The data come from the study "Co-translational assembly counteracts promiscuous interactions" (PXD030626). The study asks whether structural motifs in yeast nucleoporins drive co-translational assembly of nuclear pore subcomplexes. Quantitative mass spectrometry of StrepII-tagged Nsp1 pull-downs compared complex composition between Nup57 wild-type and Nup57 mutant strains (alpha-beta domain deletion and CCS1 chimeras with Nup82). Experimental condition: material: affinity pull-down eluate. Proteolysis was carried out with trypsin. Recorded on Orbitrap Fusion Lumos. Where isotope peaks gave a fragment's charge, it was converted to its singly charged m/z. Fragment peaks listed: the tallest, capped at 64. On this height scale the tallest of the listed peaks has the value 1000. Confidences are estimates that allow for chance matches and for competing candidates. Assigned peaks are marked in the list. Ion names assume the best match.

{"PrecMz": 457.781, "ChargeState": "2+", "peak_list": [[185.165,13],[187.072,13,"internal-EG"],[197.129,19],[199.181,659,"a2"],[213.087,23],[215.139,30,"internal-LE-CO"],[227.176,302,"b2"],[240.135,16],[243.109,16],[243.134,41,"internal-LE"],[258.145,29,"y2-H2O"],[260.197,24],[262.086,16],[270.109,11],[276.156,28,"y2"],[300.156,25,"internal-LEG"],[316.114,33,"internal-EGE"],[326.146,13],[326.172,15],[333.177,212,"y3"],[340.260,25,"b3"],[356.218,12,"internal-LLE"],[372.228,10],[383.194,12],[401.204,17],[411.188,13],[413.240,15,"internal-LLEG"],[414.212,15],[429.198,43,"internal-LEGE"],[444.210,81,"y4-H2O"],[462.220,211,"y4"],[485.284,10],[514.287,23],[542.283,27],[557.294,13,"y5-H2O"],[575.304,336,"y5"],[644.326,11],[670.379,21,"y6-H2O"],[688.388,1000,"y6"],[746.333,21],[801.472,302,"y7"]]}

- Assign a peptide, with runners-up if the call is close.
    LLLLEGEK (99%)